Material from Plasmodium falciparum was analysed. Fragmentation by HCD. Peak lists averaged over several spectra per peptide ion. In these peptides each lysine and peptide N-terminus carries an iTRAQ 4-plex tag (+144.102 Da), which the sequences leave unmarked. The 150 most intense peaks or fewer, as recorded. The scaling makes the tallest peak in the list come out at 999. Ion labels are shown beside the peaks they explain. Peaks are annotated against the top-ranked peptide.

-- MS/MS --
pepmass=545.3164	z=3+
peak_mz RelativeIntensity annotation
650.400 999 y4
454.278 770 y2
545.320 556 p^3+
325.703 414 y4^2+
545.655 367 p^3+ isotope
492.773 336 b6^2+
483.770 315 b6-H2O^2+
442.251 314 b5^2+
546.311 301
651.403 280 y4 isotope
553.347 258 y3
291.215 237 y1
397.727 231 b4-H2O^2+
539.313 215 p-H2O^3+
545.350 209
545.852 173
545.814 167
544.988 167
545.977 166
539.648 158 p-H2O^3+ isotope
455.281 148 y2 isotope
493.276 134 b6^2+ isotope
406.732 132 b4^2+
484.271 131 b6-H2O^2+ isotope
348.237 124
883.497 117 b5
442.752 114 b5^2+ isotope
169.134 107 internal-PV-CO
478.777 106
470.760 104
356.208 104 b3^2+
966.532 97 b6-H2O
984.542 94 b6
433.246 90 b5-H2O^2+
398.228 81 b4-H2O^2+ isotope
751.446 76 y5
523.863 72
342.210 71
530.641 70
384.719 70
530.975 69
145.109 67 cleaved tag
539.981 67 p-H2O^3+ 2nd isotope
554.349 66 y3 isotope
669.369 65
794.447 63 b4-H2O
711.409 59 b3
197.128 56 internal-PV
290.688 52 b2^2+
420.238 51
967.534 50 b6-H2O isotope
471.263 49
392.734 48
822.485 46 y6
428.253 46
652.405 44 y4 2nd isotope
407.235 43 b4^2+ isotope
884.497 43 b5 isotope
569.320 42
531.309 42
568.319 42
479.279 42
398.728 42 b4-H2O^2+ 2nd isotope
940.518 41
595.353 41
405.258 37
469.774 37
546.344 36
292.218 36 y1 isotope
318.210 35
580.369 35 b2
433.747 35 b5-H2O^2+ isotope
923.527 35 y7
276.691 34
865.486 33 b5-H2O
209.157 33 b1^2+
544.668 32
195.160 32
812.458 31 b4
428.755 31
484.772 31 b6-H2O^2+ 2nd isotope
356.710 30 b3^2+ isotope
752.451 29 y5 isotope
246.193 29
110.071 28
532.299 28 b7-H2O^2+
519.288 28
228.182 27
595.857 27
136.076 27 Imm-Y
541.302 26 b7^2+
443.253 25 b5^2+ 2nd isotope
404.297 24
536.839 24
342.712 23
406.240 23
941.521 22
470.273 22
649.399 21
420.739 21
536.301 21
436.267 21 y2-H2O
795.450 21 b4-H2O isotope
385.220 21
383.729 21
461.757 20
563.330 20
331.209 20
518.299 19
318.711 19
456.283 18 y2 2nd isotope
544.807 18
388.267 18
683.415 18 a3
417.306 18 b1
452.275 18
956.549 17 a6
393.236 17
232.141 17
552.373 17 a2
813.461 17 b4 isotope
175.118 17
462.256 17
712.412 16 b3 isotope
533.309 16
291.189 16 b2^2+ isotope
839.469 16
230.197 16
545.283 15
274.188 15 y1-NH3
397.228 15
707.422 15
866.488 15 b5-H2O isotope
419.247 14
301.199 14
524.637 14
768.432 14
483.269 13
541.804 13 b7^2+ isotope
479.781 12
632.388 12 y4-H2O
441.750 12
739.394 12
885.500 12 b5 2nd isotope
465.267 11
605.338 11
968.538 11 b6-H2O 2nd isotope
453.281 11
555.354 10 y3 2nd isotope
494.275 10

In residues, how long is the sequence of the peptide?
It contains 10 residues.

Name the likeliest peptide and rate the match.
KYMTATPVYK
Assignment confidence: almost certain, 99%

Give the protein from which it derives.
Cytoadherence-linked asexual protein 3.1 (CLAG3.1, O77310), residues 832 to 841.